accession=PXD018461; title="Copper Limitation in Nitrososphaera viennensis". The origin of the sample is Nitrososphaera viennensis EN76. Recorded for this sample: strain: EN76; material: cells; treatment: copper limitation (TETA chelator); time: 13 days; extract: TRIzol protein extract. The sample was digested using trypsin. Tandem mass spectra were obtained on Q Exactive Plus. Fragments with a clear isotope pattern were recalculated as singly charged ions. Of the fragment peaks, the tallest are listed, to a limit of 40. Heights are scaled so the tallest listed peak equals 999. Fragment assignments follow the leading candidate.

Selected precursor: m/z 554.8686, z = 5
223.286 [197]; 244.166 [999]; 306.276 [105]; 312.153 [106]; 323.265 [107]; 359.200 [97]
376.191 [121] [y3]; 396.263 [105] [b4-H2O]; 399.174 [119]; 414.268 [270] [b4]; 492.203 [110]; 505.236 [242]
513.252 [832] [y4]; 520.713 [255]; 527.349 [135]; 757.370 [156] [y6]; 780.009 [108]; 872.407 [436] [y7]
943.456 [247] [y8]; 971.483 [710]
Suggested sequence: KTAIFQGGEDRHGEMAVADMIHNSR
Assignment confidence: fairly confident
Formula: C115H184N38O38S2; Precursor error: -0.3 ppm; Cleavages seen: 6 of 24; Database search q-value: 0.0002; Source protein: Putative glyceraldehyde-3-phosphate dehydrogenase, phosphorylating (gap, A0A060HNE8); Precursor neutral mass: 2769.307 Da